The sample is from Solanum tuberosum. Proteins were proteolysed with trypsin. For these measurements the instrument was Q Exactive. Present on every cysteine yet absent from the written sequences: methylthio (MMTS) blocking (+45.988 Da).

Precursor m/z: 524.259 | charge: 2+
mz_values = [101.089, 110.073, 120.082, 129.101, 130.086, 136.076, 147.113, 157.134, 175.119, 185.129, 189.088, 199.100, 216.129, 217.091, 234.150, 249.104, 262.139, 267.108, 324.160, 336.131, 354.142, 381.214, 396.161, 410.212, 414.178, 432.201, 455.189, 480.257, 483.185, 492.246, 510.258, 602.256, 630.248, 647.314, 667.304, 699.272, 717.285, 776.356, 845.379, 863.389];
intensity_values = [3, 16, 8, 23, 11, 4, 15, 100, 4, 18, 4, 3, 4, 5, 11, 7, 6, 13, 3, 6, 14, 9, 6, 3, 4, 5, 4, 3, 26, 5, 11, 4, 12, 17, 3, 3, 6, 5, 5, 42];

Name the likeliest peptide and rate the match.
AISEHEFSK
P(correct): 99%

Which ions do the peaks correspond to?
  157.134 a2+
  863.389 y7+
  483.185 SEHE internal
  129.101 y1-H2O+
  185.129 b2+
  647.314 y5+
  110.073 immonium H
  147.113 y1+
  354.142 SEH internal
  267.108 EH internal
  130.086 y1-NH3+
  510.258 y4+
  381.214 y3+
  120.082 immonium F
  336.131 SEH-H2O internal
  776.356 y6+
  432.201 y7++
  492.246 y4-H2O+
  845.379 y7-H2O+
  414.178 HEF internal
  667.304 b6+
  324.160 y5++

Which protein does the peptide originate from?
Glucose-6-phosphate 1-dehydrogenase, cytoplasmic isoform (G6PDH, P37830), residues 123 to 131 (shared; other genes: 2).

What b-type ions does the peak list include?
b2 and b6.